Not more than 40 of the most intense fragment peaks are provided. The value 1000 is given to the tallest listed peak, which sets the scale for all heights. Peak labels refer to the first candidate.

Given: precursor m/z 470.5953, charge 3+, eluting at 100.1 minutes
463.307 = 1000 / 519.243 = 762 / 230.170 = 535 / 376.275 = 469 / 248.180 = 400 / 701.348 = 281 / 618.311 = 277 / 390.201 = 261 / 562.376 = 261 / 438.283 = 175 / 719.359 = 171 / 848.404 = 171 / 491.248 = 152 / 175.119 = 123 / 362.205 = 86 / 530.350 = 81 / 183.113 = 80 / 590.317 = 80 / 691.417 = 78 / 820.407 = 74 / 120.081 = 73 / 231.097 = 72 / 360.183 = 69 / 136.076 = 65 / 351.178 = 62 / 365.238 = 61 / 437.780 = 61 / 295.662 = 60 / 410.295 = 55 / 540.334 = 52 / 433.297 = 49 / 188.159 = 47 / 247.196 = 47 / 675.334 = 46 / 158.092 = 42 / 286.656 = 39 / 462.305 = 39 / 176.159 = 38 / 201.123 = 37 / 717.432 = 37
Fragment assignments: 376.275 y1 +K(+229.16) | 463.307 y2 +S | 562.376 y3 +V | 691.417 y4 +E | 390.201 b1 +(+229.16)-C(+57.02) | 519.243 b2 +E | 618.311 b3 +V | 719.359 b4 +T | 848.404 b5 +E | 701.348 b4-H2O | 362.205 a1 | 491.248 a2 | 590.317 a3 | 820.407 a5 | 183.113 internal VT-H2O | 201.123 internal VT | 231.097 internal TE | 230.170 cleaved tag
Call: (+229.16)-C(+57.02)EVTEVSK(+229.16)
Reliability: almost certain, 99%
Close rivals: none close
PTMs: a TMT 6/10/11-plex tag on the N-terminus, carbamidomethylation on C1 and a TMT 6/10/11-plex tag on K8 | Elemental formula: C54[13C]8H106N12[15N]2O20S | Share of listed intensity explained: 74% | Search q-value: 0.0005 | From protein: Activator of 90 kDa heat shock protein ATPase homolog 1 (AHSA1, O95433) | Neutral mass: 1408.764 Da

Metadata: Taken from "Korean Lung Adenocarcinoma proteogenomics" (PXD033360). Organism of origin: Homo sapiens. Conditions of this sample: material: lung tissue; clinical group: never-smoker lung adenocarcinoma without EGFR or ALK alteration; extract: tryptic peptides, high-pH reversed-phase fraction, global proteome; fraction: 2. Protein cleavage by trypsin. Setup: Q Exactive, HCD.